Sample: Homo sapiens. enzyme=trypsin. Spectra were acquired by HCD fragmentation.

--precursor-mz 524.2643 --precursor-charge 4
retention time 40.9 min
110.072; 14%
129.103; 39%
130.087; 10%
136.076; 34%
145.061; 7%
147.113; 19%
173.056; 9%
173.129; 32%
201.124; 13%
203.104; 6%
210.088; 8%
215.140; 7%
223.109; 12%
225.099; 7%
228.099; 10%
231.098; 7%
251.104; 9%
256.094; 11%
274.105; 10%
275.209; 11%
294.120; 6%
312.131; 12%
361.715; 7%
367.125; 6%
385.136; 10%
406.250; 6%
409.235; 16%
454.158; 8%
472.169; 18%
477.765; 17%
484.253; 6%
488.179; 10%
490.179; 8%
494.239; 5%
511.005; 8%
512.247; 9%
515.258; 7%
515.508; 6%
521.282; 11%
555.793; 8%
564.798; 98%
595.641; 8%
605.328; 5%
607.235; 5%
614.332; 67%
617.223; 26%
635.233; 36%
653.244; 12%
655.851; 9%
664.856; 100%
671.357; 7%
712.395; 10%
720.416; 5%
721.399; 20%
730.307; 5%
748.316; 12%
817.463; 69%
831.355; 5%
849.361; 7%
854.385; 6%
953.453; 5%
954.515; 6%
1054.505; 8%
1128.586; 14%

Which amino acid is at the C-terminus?
K = lysine.

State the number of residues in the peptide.
The peptide has 19 residues.

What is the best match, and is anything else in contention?
* DGTESYLTVSSHPNSLMKK - 99%

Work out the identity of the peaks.
110.072 = imm(H) | 129.103 = y1-H2O | 130.087 = y1-NH3 | 136.076 = imm(Y) | 145.061 = a2 | 147.113 = y1 | 173.056 = b2 | 173.129 = internal TV-CO | 201.124 = internal TV | 203.104 = internal TE-CO | 215.140 = internal LT | 223.109 = internal SY-CO | 225.099 = internal SH | 231.098 = internal TE | 251.104 = internal SY | 256.094 = b3-H2O | 274.105 = b3 | 275.209 = y2 | 294.120 = internal SSH-H2O | 312.131 = internal SSH | 385.136 = b4-H2O | 406.250 = y3 | 409.235 = y7++ | 472.169 = b5-H2O | 477.765 = y8++ | 490.179 = b5 | 521.282 = y9++ | 555.793 = y10-H2O++ | 564.798 = y10++ | 605.328 = y11-H2O++ | 614.332 = y11++ | 635.233 = b6-H2O | 653.244 = b6 | 655.851 = y12-H2O++ | 664.856 = y12++ | 671.357 = internal PNSLMK | 712.395 = y13-H2O++ | 720.416 = y6 | 721.399 = y13++ | 748.316 = b7-H2O | 817.463 = y7 | 849.361 = b8-H2O | 954.515 = y8 | 1128.586 = y10

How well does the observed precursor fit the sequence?
The error is +8.7 ppm, given a calculated m/z of 524.2598.

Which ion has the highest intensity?
At m/z 664.856 the ion is y12++, which denotes the last 12 residues (TVSSHPNSLMKK), charge 2+.